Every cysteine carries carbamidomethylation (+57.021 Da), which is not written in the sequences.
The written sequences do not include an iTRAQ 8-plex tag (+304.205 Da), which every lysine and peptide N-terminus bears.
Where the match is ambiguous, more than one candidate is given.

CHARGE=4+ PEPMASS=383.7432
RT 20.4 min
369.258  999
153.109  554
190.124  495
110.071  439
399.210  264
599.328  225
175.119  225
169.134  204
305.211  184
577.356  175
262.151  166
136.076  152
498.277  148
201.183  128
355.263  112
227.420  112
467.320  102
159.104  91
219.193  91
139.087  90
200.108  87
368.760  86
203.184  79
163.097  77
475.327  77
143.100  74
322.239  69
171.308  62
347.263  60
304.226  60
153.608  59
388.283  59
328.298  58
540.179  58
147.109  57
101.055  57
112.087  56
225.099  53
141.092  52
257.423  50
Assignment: KPVTVHSR [firm]
PTMs: only the fixed ones
Elemental formula: C54[13C]14H118N20[15N]2O17
Calculated monoisotopic mass: 1530.9456 Da
Mass error: -1.2 ppm
Intensity explained: 47%
Bonds covered: 6 of 7
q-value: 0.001
Order not shown by the fragments: P2-V3
Matched peaks: 175.119 -> y1, 262.151 -> y2, 399.210 -> y3, 200.108 -> y3^2, 498.277 -> y4, 599.328 -> y5, 369.258 -> b1^2, 467.320 -> b3^2, 225.099 -> internal-HS, 110.071 -> imm H, 112.087 -> imm R-NH3, 305.211 -> whole tag

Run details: Taxonomy: Capra hircus. Sample conditions: strain: Anhui white goat; material: ovary; itraq mix: prepubertal and pubertal ovaries. Proteins were proteolysed with trypsin. Tandem mass spectra were obtained on Q Exactive HF.